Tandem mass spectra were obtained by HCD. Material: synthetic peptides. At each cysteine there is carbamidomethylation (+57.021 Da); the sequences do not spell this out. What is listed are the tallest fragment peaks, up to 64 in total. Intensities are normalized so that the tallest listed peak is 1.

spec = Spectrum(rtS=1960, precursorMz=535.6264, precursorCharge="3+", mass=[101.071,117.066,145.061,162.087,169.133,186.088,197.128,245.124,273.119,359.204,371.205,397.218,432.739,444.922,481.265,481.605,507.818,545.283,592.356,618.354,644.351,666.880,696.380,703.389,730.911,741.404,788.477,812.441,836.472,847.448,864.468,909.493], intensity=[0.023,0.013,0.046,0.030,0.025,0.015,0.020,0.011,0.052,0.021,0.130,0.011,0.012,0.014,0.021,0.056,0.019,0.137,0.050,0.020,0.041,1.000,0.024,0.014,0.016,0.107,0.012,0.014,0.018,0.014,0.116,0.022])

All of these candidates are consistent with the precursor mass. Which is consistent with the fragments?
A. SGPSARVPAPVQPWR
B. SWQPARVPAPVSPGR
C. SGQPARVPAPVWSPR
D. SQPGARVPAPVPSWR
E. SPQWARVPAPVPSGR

C
Totals of matched b and y ions: 2 for A, 0 for B, 17 for C, 12 for D and 0 for E.

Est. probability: 99%
Ion assignments:
m/z 101.071: Imm-Q
m/z 117.066: a2
m/z 145.061: b2
m/z 169.133: int(VP-CO)
m/z 186.088: int(GQ)
m/z 197.128: int(VP)
m/z 245.124: a3
m/z 273.119: b3
m/z 359.204: y3
m/z 371.205: y6++
m/z 397.218: b8++
m/z 432.739: b9++
m/z 444.922: y12+++
m/z 481.265: b10++
m/z 545.283: y4
m/z 592.356: int(PARVPA)
m/z 618.354: y11++
m/z 644.351: y5
m/z 666.880: y12++
m/z 696.380: b7
m/z 730.911: y13++
m/z 741.404: y6
m/z 812.441: y7
m/z 836.472: a9
m/z 847.448: b9-NH3
m/z 864.468: b9
m/z 909.493: y8